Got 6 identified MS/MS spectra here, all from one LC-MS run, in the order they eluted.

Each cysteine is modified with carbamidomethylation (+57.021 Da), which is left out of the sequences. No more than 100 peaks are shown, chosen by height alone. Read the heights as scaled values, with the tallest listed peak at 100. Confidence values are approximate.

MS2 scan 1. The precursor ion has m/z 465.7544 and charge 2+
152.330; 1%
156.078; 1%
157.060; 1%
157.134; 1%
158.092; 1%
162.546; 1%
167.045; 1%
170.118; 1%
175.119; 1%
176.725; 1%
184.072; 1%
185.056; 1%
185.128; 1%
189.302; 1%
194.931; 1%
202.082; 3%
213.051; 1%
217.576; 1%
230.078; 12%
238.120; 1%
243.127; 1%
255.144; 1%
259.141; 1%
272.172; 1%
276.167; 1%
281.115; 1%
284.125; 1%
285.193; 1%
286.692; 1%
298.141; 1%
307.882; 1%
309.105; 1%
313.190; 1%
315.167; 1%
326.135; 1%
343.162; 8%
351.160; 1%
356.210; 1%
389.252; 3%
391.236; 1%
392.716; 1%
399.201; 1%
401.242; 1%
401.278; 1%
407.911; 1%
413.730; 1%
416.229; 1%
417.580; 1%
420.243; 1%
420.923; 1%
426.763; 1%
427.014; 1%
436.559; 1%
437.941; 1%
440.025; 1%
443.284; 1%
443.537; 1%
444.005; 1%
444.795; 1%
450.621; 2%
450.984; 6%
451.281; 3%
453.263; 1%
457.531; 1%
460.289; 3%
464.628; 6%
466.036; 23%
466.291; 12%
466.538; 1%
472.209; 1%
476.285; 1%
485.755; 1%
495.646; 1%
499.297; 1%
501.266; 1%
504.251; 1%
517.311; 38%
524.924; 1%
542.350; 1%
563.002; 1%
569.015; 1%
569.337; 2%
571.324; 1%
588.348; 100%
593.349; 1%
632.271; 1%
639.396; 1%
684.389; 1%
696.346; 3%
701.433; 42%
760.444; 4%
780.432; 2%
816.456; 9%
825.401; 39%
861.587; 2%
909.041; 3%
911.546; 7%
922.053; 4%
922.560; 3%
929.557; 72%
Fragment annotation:
| m/z | ion |
|---|---|
| 588.348 | y6 |
| 701.433 | y7 |
| 517.311 | y5 |
| 230.078 | b2 |
| 816.456 | y8 |
| 343.162 | b3 |
| 202.082 | a2 |
| 460.289 | y4 |
| 389.252 | y3 |
| 175.119 | y1 |
| 326.135 | b3-NH3 |
| 571.324 | y6-NH3 |
| 259.141 | y2-NH3 |
| 499.297 | y5-H2O |
| 315.167 | a3 |
| 276.167 | y2 |
| 213.051 | b2-NH3 |
| 313.190 | int(IAGA) |
| 158.092 | y1-NH3 |
| 157.134 | int(IA-CO) |
| 185.128 | int(IA) |
Possible sequences:
  NDIAGAITR: very high

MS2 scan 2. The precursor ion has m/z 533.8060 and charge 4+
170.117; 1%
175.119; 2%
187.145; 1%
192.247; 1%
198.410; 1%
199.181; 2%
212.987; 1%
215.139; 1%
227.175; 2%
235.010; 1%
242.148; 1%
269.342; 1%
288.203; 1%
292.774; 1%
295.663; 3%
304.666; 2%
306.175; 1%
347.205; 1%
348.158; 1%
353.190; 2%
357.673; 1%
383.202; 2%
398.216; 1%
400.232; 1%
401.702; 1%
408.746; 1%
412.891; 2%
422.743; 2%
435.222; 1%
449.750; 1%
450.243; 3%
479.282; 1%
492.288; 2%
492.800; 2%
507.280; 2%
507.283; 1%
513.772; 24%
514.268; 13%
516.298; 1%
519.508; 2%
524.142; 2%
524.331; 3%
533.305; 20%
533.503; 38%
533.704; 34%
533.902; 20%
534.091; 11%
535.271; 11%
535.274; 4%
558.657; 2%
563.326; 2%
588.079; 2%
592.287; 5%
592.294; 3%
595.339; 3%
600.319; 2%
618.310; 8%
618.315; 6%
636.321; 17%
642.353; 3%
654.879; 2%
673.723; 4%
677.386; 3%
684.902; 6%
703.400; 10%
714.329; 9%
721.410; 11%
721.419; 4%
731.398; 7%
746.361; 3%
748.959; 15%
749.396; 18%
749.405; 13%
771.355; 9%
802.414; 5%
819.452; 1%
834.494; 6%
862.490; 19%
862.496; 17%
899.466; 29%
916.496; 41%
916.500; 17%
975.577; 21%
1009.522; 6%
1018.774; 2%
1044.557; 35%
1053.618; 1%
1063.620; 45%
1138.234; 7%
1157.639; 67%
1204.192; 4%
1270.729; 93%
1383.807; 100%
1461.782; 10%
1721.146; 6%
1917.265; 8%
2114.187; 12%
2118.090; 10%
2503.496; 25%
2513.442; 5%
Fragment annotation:
| m/z | ion |
|---|---|
| 1383.807 | y12 |
| 1270.729 | y11 |
| 1157.639 | y10 |
| 916.496 | y8 |
| 1044.557 | y9 |
| 899.466 | y8-NH3 |
| 513.772 | y9-H2O++ |
| 975.577 | b8 |
| 862.490 | b7 |
| 636.321 | b5 |
| 749.405 | b6 |
| 721.410 | a6 |
| 618.310 | b5-H2O |
| 731.398 | b6-H2O |
| 834.494 | a7 |
| 802.414 | y7-NH3 |
| 673.723 | y17+++ |
| 450.243 | y8-NH3++ |
| 600.319 | y5-NH3 |
| 422.743 | b7-H2O++ |
| 175.119 | y1 |
| 199.181 | int(II-CO) |
| 227.175 | int(II) |
| 819.452 | y7 |
| 398.216 | b3 |
| 479.282 | b8-H2O++ |
| 449.750 | y8-H2O++ |
| 347.205 | y3 |
| 306.175 | y8+++ |
| 242.148 | int(IQ) |
| 187.145 | int(TI-CO) |
| 215.139 | int(TI) |
Possible sequences:
  [+42.0106]-AQRHTIILIQPTTNRATR: very high

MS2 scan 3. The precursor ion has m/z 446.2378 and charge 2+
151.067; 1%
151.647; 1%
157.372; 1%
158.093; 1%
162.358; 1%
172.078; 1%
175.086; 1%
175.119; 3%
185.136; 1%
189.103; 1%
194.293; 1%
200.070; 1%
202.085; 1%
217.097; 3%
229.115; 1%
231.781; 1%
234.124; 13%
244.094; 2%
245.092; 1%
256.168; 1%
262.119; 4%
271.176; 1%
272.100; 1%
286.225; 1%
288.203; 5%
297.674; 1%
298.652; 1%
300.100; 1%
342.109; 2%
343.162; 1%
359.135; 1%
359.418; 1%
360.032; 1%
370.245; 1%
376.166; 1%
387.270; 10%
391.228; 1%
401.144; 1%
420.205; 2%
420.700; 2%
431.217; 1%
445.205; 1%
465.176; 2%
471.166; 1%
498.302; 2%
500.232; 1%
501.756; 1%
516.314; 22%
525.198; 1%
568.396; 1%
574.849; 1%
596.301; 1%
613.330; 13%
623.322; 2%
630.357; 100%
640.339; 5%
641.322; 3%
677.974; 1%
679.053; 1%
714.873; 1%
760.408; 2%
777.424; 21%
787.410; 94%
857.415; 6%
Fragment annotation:
| m/z | ion |
|---|---|
| 630.357 | y5 |
| 516.314 | y4 |
| 777.424 | y6 |
| 234.124 | a2 |
| 613.330 | y5-NH3 |
| 387.270 | y3 |
| 288.203 | y2 |
| 262.119 | b2 |
| 175.119 | y1 |
| 498.302 | y4-H2O |
| 244.094 | int(NE) |
| 245.092 | b2-NH3 |
| 343.162 | int(NEV) |
| 271.176 | y2-NH3 |
| 359.135 | b3-NH3 |
| 370.245 | y3-NH3 |
| 158.093 | y1-NH3 |
Possible sequences:
  NFNEVLR: very high

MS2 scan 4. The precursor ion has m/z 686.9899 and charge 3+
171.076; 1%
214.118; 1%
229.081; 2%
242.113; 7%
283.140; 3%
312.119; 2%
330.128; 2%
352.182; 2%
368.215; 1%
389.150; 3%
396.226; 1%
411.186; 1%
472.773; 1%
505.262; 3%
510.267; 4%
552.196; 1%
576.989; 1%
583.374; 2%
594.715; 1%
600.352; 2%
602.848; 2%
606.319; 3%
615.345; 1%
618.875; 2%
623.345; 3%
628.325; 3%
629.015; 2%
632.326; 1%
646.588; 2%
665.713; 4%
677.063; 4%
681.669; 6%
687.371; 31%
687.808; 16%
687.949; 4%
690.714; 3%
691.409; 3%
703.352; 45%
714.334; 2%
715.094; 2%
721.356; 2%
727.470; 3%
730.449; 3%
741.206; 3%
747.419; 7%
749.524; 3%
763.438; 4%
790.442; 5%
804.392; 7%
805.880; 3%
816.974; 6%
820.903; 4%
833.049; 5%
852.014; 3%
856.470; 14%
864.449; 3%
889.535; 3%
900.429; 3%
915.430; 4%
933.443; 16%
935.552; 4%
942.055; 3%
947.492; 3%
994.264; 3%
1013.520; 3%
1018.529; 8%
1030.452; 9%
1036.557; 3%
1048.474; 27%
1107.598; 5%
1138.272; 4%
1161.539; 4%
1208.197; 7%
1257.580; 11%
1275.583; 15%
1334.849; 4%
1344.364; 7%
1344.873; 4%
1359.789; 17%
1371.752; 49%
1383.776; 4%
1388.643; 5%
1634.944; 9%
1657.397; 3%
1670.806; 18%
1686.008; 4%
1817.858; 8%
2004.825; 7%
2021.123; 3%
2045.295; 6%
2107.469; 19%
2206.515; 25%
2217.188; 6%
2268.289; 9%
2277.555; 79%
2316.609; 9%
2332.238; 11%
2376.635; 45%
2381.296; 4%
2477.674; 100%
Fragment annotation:
| m/z | ion |
|---|---|
| 703.352 | y6 |
| 1048.474 | y9 |
| 1670.806 | y15 |
| 933.443 | y8 |
| 1275.583 | y11 |
| 1257.580 | y11-H2O |
| 1030.452 | y9-H2O |
| 1817.858 | y16 |
| 804.392 | y7 |
| 242.113 | b3 |
| 1161.539 | y10 |
| 510.267 | int(PGQLN) |
| 915.430 | y8-H2O |
| 947.492 | b10-CH4SO |
| 900.429 | y16-H2O++ |
| 389.150 | b4 |
| 283.140 | int(PGQ) |
| 352.182 | y6++ |
| 396.226 | int(PGQL) |
| 171.076 | b2 |
| 214.118 | a3 |
Possible sequences:
  [+42.0106]-AGAM[+15.9949]PGQLNLDETPTWGSR: very high

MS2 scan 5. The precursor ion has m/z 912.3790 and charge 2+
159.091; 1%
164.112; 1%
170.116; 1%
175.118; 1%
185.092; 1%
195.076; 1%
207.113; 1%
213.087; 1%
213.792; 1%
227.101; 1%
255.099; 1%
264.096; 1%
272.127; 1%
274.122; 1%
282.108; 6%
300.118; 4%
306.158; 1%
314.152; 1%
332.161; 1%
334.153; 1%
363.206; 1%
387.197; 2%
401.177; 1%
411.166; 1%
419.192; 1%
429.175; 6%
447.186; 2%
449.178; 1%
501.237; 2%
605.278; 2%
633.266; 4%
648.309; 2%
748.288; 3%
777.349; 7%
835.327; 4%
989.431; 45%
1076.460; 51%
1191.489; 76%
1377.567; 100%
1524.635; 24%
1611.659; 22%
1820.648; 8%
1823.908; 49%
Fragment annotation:
| m/z | ion |
|---|---|
| 1377.567 | y11 |
| 1191.489 | y10 |
| 1076.460 | y9 |
| 989.431 | y8 |
| 1524.635 | y12 |
| 1611.659 | y13 |
| 777.349 | y6 |
| 429.175 | b4-H2O |
| 282.108 | b3-H2O |
| 835.327 | b7 |
| 300.118 | b3 |
| 633.266 | b5 |
| 748.288 | b6 |
| 387.197 | y3 |
| 648.309 | y5 |
| 447.186 | b4 |
| 501.237 | y4 |
| 419.192 | a4 |
| 185.092 | a2 |
| 213.087 | b2 |
| 175.118 | y1 |
| 449.178 | int(FWD) |
| 334.153 | int(FW) |
| 332.161 | int(PSF) |
| 159.091 | immonium W |
| 306.158 | int(FW-CO) |
| 195.076 | b2-H2O |
| 272.127 | a3 |
Possible sequences:
  DPSFWDSPDEFNPDR: very high

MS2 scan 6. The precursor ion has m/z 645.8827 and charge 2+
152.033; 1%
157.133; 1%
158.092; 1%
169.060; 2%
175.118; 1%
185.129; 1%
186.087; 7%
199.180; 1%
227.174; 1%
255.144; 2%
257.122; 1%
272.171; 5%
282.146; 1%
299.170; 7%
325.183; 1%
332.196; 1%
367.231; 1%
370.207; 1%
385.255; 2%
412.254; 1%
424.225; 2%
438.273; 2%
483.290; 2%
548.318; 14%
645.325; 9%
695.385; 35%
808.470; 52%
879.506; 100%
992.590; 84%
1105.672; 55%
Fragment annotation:
| m/z | ion |
|---|---|
| 879.506 | y7 |
| 992.590 | y8 |
| 1105.672 | y9 |
| 808.470 | y6 |
| 695.385 | y5 |
| 548.318 | y4 |
| 299.170 | b3 |
| 186.087 | b2 |
| 272.171 | y2 |
| 385.255 | y3 |
| 169.060 | b2-NH3 |
| 483.290 | b5 |
| 255.144 | y2-NH3 |
| 424.225 | int(LFY) |
| 412.254 | b4 |
| 332.196 | int(ALF) |
| 175.118 | y1 |
| 227.174 | int(LL) |
| 199.180 | int(LL-CO) |
| 282.146 | b3-NH3 |
| 185.129 | int(LA) |
| 158.092 | a2 |
| 157.133 | int(LA-CO) |
Possible sequences:
  GQLLALFYIPR: very high

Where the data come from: The sample analysed here came from Physcomitrium patens. Digest: trypsin. Measurements were performed with LTQ Orbitrap Velos as the instrument.